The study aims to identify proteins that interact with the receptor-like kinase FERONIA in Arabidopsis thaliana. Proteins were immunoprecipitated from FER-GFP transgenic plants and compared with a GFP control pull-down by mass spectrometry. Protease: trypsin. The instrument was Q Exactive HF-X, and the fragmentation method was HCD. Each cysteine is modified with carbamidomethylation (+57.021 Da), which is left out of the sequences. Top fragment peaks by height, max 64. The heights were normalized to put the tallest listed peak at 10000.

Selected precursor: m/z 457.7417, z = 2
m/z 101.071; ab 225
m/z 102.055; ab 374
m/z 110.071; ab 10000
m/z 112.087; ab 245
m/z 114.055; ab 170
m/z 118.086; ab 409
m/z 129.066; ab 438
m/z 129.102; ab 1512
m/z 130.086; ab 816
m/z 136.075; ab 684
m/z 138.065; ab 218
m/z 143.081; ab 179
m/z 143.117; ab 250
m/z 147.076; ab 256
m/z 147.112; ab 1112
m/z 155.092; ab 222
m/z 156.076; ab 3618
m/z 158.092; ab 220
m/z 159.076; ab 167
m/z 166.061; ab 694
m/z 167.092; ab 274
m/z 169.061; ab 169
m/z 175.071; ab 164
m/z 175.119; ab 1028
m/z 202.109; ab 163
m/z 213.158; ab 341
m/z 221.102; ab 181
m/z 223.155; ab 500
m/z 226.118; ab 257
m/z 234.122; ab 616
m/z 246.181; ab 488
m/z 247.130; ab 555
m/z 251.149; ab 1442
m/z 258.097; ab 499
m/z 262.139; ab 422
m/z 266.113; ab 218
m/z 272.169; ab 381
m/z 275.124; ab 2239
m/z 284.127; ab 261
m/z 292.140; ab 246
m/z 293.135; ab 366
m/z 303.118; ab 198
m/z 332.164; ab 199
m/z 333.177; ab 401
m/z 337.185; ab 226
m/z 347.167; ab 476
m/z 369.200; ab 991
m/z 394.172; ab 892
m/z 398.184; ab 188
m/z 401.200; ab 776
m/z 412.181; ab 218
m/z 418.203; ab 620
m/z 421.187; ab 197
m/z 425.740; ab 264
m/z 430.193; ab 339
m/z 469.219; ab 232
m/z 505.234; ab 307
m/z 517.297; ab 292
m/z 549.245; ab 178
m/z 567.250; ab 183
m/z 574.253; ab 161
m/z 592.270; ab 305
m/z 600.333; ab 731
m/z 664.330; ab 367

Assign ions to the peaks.
110.071 -> imm. H | 129.102 -> y1-H2O+ | 130.086 -> y1-NH3+ | 147.112 -> y1+ | 223.155 -> a2+ | 251.149 -> b2+ | 262.139 -> y2+ | 332.164 -> internal-M[+15.9949]AI | 333.177 -> y3+ | 369.200 -> y7-CH4SO++ | 398.184 -> b3+ | 401.200 -> y7++ | 425.740 -> prec-CH4SO++ | 469.219 -> b4+ | 517.297 -> y5+ | 600.333 -> y6-CH4SO+ | 664.330 -> y6+

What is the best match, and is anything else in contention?
LHM[+15.9949]AIADK - high, 99%

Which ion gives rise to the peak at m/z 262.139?
The peak at m/z 262.139 is the ion y2+, which here means the last 2 residues (DK), charge 1+.

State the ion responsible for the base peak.
The peak at m/z 110.071 belongs to imm. H, i.e. the immonium ion of histidine.